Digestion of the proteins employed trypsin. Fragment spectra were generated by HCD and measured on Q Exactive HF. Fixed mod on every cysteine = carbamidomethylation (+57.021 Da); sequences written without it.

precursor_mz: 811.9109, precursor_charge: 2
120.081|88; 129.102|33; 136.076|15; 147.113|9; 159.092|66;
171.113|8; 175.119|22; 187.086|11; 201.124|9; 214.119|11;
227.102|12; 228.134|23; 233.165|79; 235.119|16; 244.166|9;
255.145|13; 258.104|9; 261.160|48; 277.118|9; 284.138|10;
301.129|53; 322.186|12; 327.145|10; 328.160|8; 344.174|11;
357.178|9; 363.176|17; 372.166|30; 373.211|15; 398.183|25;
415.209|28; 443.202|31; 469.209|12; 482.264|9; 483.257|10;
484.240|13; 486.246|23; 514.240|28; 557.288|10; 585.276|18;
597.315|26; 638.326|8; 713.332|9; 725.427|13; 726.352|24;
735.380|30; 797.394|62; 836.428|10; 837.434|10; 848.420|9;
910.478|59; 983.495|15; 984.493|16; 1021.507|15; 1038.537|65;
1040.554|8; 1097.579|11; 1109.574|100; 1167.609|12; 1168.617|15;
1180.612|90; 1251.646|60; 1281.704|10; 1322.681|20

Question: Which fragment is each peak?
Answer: imm. F at 120.081; imm. W at 159.092; y1 at 175.119; internal AAA at 214.119; b3 at 301.129; y2 at 322.186; a4 at 344.174; b4 at 372.166; a5 at 415.209; b5 at 443.202; a6 at 486.246; b6 at 514.240; b7 at 585.276; y4 at 597.315; b8 at 713.332; y5 at 726.352; y6 at 797.394; y7 at 910.478; y8-NH3 at 1021.507; y8 at 1038.537; y9 at 1109.574; y10 at 1180.612; y11 at 1251.646; y12 at 1322.681

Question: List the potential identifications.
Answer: GGWAAAAQLAEQFFR (0.99)

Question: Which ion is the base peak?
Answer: Ion: y9. m/z: 1109.574. Corresponds to the last 9 residues (AQLAEQFFR), charge 1+.

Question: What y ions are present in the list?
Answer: y1, y2, y4, y5, y6, y7, y8, y9, y10, y11 and y12.

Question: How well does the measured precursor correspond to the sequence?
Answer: The theoretical value, m/z 811.9073, yields a relative error of +4.4 ppm.

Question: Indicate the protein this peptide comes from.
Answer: Uncharacterized protein (pdam_00018378, A0A3M6U8J9, Pocillopora damicornis), residues 178 to 192; the same sequence is also encoded elsewhere (other genes: 1).